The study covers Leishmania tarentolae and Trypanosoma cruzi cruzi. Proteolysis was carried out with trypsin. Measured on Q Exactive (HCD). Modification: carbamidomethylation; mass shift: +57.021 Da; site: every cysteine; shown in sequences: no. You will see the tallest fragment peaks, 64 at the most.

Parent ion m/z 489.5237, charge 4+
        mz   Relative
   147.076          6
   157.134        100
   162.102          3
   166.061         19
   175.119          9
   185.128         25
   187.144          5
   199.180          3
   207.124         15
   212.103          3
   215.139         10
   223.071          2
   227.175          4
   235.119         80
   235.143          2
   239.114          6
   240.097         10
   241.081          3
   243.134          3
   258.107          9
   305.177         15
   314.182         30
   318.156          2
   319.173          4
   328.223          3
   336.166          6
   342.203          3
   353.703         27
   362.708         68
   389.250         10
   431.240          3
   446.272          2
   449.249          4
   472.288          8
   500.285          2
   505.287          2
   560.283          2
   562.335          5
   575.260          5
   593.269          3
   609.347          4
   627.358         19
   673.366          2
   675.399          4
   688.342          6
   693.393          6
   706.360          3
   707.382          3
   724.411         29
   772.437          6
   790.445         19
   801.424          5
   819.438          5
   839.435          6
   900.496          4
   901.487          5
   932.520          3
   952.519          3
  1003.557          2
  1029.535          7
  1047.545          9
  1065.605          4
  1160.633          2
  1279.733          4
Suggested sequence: ALEQPHTLLLDPHTTLR
Conf.: confident
Not ruled out: nothing close
PTMs: none; Chemical formula: C87H143N25O26; Precursor mass error: +1.1 ppm; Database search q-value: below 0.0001; Protein match: Uncharacterized protein (LtaPh_3120300, A0A640KQ07); Species: Leishmania tarentolae
Labelled peaks: 157.134 is a2 | 175.119 is y1 | 185.128 is b2 | 187.144 is internal TL-28 | 199.180 is internal LL-28 | 207.124 is internal PH-28 | 215.139 is internal TL | 227.175 is internal LL | 235.119 is internal PH | 239.114 is internal HT | 240.097 is internal EQ-18 | 243.134 is internal LE | 258.107 is internal EQ | 305.177 is y5-18^2+ | 314.182 is y5^2+ | 318.156 is internal PHT-18 | 328.223 is internal TLL | 336.166 is internal PHT | 342.203 is internal LLD | 353.703 is y6-18^2+ | 362.708 is y6^2+ | 389.250 is y3 | 449.249 is internal PHTL | 472.288 is y4-18 | 505.287 is y13^3+ | 562.335 is internal PHTLL | 609.347 is y5-18 | 627.358 is y5 | 707.382 is y6-17 | 724.411 is y6 | 839.435 is y7 | 952.519 is y8 | 1003.557 is b9 | 1065.605 is y9 | 1279.733 is y11